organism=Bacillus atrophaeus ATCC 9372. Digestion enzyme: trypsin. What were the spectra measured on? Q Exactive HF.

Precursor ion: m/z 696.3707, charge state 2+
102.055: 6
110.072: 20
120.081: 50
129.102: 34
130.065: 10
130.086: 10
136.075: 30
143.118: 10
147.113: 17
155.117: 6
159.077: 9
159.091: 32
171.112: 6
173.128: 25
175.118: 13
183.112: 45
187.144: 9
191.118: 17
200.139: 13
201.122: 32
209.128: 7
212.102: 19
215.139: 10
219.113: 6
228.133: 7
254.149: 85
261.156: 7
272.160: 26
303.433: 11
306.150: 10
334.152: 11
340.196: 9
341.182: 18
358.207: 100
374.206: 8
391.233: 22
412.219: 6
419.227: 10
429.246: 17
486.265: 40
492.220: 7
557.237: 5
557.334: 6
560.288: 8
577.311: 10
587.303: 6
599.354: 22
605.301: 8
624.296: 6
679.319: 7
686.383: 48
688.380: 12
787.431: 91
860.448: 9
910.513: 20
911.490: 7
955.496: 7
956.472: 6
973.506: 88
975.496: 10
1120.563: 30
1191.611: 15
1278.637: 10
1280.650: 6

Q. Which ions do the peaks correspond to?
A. 120.081 -> imm F | 129.102 -> y1-18 | 130.086 -> y1-17 | 143.118 -> internal LG-28 | 147.113 -> y1 | 159.077 -> internal SA | 159.091 -> imm W | 171.112 -> internal LG | 173.128 -> a2 | 183.112 -> b2-18 | 191.118 -> internal AF-28 | 201.122 -> b2 | 212.102 -> internal PN | 219.113 -> internal AF | 254.149 -> b3-18 | 261.156 -> y2 | 272.160 -> b3 | 334.152 -> internal FW | 340.196 -> y3-18 | 341.182 -> y3-17 | 358.207 -> y3 | 391.233 -> a4 | 412.219 -> y4-17 | 419.227 -> b4 | 429.246 -> y4 | 486.265 -> y5 | 492.220 -> internal SAFW | 577.311 -> a5 | 587.303 -> b5-18 | 599.354 -> y6 | 605.301 -> b5 | 686.383 -> y7 | 787.431 -> y8 | 955.496 -> y9-18 | 956.472 -> y9-17 | 973.506 -> y9 | 1120.563 -> y10 | 1191.611 -> y11 | 1278.637 -> y12

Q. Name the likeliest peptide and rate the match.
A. LSAFWTSLGAPNK - 99%